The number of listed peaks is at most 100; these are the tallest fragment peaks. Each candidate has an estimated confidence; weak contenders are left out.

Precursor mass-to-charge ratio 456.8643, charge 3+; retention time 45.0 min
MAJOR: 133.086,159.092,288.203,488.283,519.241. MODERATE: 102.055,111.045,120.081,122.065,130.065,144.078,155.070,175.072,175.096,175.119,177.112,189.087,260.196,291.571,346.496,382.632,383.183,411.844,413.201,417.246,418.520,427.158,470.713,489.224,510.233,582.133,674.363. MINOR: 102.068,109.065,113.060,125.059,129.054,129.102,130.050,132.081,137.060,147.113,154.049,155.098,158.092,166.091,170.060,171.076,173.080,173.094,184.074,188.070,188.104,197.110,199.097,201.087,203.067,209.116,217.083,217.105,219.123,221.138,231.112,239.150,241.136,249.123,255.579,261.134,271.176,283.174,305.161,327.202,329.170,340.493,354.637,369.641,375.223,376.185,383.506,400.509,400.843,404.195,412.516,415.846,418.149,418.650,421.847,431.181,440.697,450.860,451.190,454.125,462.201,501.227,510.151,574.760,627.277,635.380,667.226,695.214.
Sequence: DSEPDLWAELR with a calcium ion in place of two protons (+37.947 Da) (unlocalised)
Match probability: 90%
Ion assignments: 159.092 = W immonium | 288.203 = y2 | 488.283 = y4 | 519.241 = y8++ | 418.520 = y10+++ | 346.496 = y8+++ | 175.119 = y1 | 582.133 = b5 | 417.246 = y3 | 470.713 = y7++ | 674.363 = y5 | 510.233 = y8-H2O++ | 102.055 = E immonium | 175.072 = a2 | 271.176 = y2-NH3 | 451.190 = p-NH3+++ | 695.214 = b6 | 450.860 = p-H2O+++ | 329.170 = y5-NH3++ | 462.201 = y7-NH3++ | 158.092 = y1-NH3 | 574.760 = y9-H2O++ | 627.277 = y10++ | 203.067 = b2 | 667.226 = a6

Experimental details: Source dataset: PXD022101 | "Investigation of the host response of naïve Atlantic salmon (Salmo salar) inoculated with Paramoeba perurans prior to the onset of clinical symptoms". In terms of species, the sample is from Salmo salar. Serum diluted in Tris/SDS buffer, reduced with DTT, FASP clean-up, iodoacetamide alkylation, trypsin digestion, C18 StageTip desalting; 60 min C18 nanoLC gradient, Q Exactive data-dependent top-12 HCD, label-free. Recorded for this sample: material: blood serum. The protease used was trypsin. Peptides were fragmented with HCD and the spectra were recorded on Q Exactive.